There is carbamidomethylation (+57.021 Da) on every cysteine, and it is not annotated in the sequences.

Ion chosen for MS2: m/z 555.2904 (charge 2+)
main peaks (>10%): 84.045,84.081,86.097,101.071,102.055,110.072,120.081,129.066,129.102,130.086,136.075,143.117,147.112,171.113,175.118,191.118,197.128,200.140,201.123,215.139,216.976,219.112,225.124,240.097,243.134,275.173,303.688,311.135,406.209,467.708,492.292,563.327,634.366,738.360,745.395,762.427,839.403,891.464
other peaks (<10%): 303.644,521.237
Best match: AFEQAAGFLR
Confidence in the match: 0.99
Next best: n/a
Mods: none; Formula: C51H76N14O14; Calculated mass: 1108.5665 Da; Mass error: -0.3 ppm; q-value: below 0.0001; Organism: Streptococcus mutans
Assignments:
* 175.118 = y1
* 492.292 = y4
* 563.327 = y5
* 634.366 = y6
* 762.427 = y7
* 891.464 = y8
* 219.112 = b2
* 745.395 = y7-NH3
* 191.118 = a2
* 129.066 = AG internal
* 84.045 = imm E-H2O
* 86.097 = imm L/I
* 101.071 = imm Q
* 102.055 = imm E
* 120.081 = imm F

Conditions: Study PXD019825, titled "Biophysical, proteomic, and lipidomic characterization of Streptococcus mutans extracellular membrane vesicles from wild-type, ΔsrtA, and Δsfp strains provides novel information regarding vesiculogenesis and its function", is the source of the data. The sample derives from Streptococcus mutans serotype C. Experimental condition: material: cytoplasmic membrane; medium: Terleckyj defined medium; genotype: wild type. Proteolytic enzyme: trypsin. Instrument for these spectra: Q Exactive HF.